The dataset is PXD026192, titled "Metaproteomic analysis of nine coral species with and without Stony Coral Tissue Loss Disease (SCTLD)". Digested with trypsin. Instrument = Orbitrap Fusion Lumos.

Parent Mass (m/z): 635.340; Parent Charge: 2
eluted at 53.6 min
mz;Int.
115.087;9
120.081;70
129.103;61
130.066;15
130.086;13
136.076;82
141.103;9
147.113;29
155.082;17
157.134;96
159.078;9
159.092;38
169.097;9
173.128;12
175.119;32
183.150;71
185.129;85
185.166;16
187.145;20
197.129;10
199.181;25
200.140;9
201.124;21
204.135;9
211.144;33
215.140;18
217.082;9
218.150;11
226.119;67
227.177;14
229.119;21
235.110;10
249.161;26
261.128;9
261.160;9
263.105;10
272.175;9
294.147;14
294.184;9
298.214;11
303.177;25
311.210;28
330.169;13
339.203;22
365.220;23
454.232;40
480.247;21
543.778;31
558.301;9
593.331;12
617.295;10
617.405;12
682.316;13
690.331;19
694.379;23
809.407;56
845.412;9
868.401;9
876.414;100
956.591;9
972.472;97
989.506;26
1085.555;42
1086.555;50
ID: ALIYDTLDFAK
Confidence: almost certain
Modifications: none | Formula: C60H92N12O18 | Calculated mass: 1268.6653 Da | Backbone bonds with an ion: 9 of 10 | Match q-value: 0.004 | Measured neutral mass: 1268.665 Da | Residues whose order the peaks leave open: A1-L2
Ion assignments:
y1	147.113
y2	218.150
y3	365.220
y4	480.247
y5	593.331
y6	694.379
y7	809.407
y8	972.472
y9	1085.555
b2	185.129
b3	298.214
y1-H2O	129.103
y1-NH3	130.086
y2-H2O	200.140
y2-NH3	201.124
a2	157.134
int TL-CO	187.145
int TL-H2O	197.129
int LI-CO	199.181
int TL	215.140
int DT	217.082
int LI	227.177
int LD	229.119
int DF-CO	235.110
int DF	263.105
int DTL	330.169
imm. F	120.081
imm. Y	136.076
y9 iso1	1086.555